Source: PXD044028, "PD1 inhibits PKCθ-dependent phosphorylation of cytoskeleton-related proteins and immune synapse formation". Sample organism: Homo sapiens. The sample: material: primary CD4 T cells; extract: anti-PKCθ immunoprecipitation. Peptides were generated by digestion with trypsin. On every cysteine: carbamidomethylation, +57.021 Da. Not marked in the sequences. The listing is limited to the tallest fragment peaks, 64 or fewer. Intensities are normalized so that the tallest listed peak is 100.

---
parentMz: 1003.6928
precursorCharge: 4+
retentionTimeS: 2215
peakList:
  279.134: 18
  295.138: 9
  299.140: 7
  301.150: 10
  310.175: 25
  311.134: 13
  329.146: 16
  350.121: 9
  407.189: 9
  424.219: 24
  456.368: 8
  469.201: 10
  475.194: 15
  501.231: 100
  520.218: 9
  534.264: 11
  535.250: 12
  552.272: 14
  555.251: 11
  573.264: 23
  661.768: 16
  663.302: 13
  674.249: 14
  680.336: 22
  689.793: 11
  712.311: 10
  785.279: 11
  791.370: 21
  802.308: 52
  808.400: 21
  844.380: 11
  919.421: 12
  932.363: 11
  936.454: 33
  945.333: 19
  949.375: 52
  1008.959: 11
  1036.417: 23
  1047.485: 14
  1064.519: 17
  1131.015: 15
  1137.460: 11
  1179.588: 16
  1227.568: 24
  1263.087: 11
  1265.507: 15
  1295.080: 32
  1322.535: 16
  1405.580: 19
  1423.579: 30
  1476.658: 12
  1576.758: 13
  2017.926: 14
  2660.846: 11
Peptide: HDSYGNQFSTQGTPSGSPFPSQQTTM(+15.99)YQQQQQNYK, almost certain
Precursor mass error: +0.5 ppm; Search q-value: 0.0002; From protein: AT-rich interactive domain-containing protein 1A (ARID1A, O14497); Position in protein: 1336-1370; Neutral mass: 4010.742 Da
Annotated peaks:
b_7: 802.308
b_8: 949.375
y_7: 936.454
y_22^2: 1295.080
b_13: 1423.579
y_2: 310.175
y_3: 424.219
y_9: 1227.568
b_9: 1036.417
int PSGSPF: 573.264
y_5: 680.336
y_6: 808.400
y_6-NH3: 791.370
b_13-H2O: 1405.580
y_8: 1064.519
b_12^2: 661.768
b_12: 1322.535
int PSGS: 329.146
y_18^2: 1131.015
b_11: 1265.507
b_8^2: 475.194
y_8-NH3: 1047.485
b_6: 674.249
y_4: 552.272
y_5-NH3: 663.302
y_4-NH3: 535.250
y_7-NH3: 919.421
y_16^2: 1008.959
y_4-H2O: 534.264
y_22-CH4SO^2: 1263.087
b_7-NH3: 785.279
b_10: 1137.460
b_8-NH3: 932.363
y_13-NH3^2: 844.380
b_13^2: 712.311
y_3-NH3: 407.189